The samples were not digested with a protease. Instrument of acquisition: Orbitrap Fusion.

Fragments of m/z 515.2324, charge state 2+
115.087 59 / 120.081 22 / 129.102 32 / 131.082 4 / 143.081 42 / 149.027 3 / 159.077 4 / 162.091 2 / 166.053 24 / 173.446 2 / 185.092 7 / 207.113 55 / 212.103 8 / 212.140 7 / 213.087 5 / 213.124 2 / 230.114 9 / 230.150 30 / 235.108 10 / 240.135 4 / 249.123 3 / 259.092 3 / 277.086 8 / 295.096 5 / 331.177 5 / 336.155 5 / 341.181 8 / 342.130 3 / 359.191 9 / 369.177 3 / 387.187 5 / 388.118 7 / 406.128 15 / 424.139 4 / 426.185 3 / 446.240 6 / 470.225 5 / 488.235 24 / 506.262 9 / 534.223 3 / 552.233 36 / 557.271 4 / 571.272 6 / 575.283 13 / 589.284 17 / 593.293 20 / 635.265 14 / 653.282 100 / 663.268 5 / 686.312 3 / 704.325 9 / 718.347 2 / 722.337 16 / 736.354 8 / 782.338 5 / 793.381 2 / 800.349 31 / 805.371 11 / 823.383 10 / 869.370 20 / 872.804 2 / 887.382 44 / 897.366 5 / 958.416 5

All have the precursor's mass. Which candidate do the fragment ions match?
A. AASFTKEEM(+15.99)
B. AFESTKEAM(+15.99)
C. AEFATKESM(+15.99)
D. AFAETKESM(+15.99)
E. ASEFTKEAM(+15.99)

Which one? A, AASFTKEEM(+15.99). Matching b and y ions: 10 for A, 3 for B, 2 for C, 2 for D and 4 for E.

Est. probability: 99%
Peak assignments: 653.282 -> y5, 115.087 -> a2, 207.113 -> int. SF-CO, 887.382 -> y7, 143.081 -> b2, 552.233 -> y4, 800.349 -> y6, 230.150 -> int. TK, 166.053 -> y1, 488.235 -> y4-CH4SO, 120.081 -> imm. F, 869.370 -> y7-H2O, 589.284 -> y5-CH4SO, 406.128 -> y3-H2O, 635.265 -> y5-H2O, 235.108 -> int. SF, 823.383 -> y7-CH4SO, 230.114 -> b3, 359.191 -> int. TKE, 506.262 -> int. FTKE, 736.354 -> y6-CH4SO, 341.181 -> int. TKE-H2O, 277.086 -> y2-H2O, 212.103 -> b3-H2O, 212.140 -> int. TK-H2O, 782.338 -> y6-H2O, 958.416 -> y8, 336.155 -> int. SFT, 295.096 -> y2, 387.187 -> int. KEE, 424.139 -> y3, 159.077 -> int. AS, 131.082 -> int. AS-CO, 369.177 -> int. KEE-H2O, 534.223 -> y4-H2O, 249.123 -> int. FT, 259.092 -> int. EE, 718.347 -> b7-NH3